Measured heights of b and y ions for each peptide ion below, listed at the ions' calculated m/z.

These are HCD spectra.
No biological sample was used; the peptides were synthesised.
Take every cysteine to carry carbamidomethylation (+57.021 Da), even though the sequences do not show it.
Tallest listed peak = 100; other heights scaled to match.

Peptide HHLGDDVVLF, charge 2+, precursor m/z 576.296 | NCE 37
774.353:100 = b7
675.284:69 = b6
873.421:51 = b8
275.125:45 = b2
166.086:40 = y1
338.146:34 = b6++
279.170:33 = y2
388.209:9 = b3
560.258:7 = b5
387.680:5 = b7++
445.231:3 = b4
986.505:2 = b9

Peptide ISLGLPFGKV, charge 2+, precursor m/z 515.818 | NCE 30
547.324:100 = y5
917.545:62 = y9
830.513:47 = y8
717.429:45 = y7
201.123:43 = b2
371.229:20 = b4
303.203:13 = y3
660.408:11 = y6
246.181:5 = y2
450.271:5 = y4
484.313:5 = b5
415.760:4 = y8++
274.166:3 = y5++
118.086:1 = y1
330.708:1 = y6++

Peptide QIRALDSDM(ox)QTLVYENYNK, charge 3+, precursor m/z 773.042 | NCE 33
830.368:100 = y6
899.458:79 = b8
929.436:74 = y7
1042.520:40 = y8
538.262:38 = y4
697.399:36 = b6
1046.494:34 = b9
261.156:28 = y2
147.113:25 = y1
424.219:25 = y3
667.305:25 = y5
523.750:23 = b9++
638.304:21 = b11++
1143.568:19 = y9
582.372:15 = b5
784.431:15 = b7
242.150:9 = b2
587.780:9 = b10++
1275.600:9 = b11
235.148:6 = b4++
450.233:6 = b8++
1174.552:6 = b10
1271.627:6 = y10

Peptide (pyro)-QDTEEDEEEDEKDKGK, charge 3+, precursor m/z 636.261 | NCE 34
661.291:100 = y11++
725.813:81 = y12++
328.114:43 = b3
204.134:41 = y2
332.229:40 = y3
227.066:37 = b2
603.778:35 = y10++
539.257:30 = y9++
790.334:29 = y13++
819.421:26 = y7
447.256:22 = y4
704.394:22 = y6
948.463:22 = y8
575.351:17 = y5
457.157:13 = b4
474.735:13 = y8++
1077.506:13 = y9
147.113:9 = y1
352.701:8 = y6++
410.214:8 = y7++
840.858:4 = y14++
1206.548:3 = y10
288.179:2 = y5++
1321.575:2 = y11